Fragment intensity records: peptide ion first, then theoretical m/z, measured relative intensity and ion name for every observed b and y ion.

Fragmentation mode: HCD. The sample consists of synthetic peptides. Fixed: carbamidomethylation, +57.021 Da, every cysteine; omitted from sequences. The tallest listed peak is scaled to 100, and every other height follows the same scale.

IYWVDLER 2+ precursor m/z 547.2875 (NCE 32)
(175.119,9) "y1"
(277.155,15) "b2"
(304.162,2) "y2"
(409.214,2) "y6^2+"
(417.246,18) "y3"
(463.234,3) "b3"
(490.745,1) "y7^2+"
(532.273,27) "y4"
(562.302,1) "b4"
(631.341,41) "y5"
(677.329,1) "b5"
(817.420,100) "y6"
(980.484,21) "y7"

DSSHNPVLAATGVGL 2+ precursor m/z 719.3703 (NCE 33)
(132.102,21) "y1"
(189.123,62) "y2"
(203.066,3) "b2"
(288.192,18) "y3"
(345.213,7) "y4"
(369.164,18) "b7^2+"
(425.706,46) "b8^2+"
(427.157,24) "b4"
(446.261,13) "y5"
(461.225,100) "b9^2+"
(496.743,20) "b10^2+"
(541.200,99) "b5"
(547.267,7) "b11^2+"
(575.778,11) "b12^2+"
(638.253,14) "b6"
(737.321,64) "b7"
(850.405,63) "b8"
(921.442,57) "b9"
(992.480,28) "b10"
(1093.527,7) "b11"
(1150.549,22) "b12"

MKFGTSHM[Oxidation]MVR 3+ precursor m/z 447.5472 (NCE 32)
(175.119,95) "y1"
(260.143,42) "b2"
(274.187,25) "y2"
(345.165,32) "y5^2+"
(388.681,23) "y6^2+"
(395.189,6) "b7^2+"
(405.228,38) "y3"
(407.211,28) "b3"
(439.205,27) "y7^2+"
(467.715,64) "y8^2+"
(468.707,8) "b8^2+"
(541.250,100) "y9^2+"
(552.263,52) "y4"
(605.297,45) "y10^2+"
(689.322,20) "y5"
(776.354,21) "y6"
(877.402,7) "y7"
(934.423,24) "y8"
(1081.492,6) "y9"

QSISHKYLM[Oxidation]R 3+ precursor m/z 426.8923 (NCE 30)
(175.119,32) "y1"
(216.098,7) "b2"
(299.655,3) "y4^2+"
(322.154,16) "y2"
(363.702,28) "y5^2+"
(432.231,54) "y6^2+"
(435.238,52) "y3"
(475.747,100) "y7^2+"
(532.289,24) "y8^2+"
(575.805,35) "y9^2+"
(598.302,93) "y4"
(726.397,46) "y5"

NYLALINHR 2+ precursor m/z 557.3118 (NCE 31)
(175.119,10) "y1"
(278.114,41) "b2"
(312.178,4) "y2"
(326.698,3) "y5^2+"
(362.217,5) "y6^2+"
(391.198,38) "b3"
(418.759,12) "y7^2+"
(426.221,18) "y3"
(462.235,13) "b4"
(500.290,5) "y8^2+"
(539.305,33) "y4"
(575.319,2) "b5"
(652.389,46) "y5"
(723.426,100) "y6"
(836.510,58) "y7"
(939.505,1) "b8"
(999.573,1) "y8"

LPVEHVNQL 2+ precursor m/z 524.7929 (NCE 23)
(132.102,9) "y1"
(211.144,13) "b2"
(260.160,14) "y2"
(310.213,3) "b3"
(374.203,11) "y3"
(395.216,9) "b7^2+"
(419.725,2) "y7^2+"
(439.255,2) "b4"
(459.246,86) "b8^2+"
(468.251,100) "y8^2+"
(473.272,2) "y4"
(576.314,8) "b5"
(610.331,4) "y5"
(675.382,19) "b6"
(739.373,6) "y6"
(789.425,29) "b7"
(838.442,25) "y7"
(917.484,13) "b8"
(935.495,28) "y8"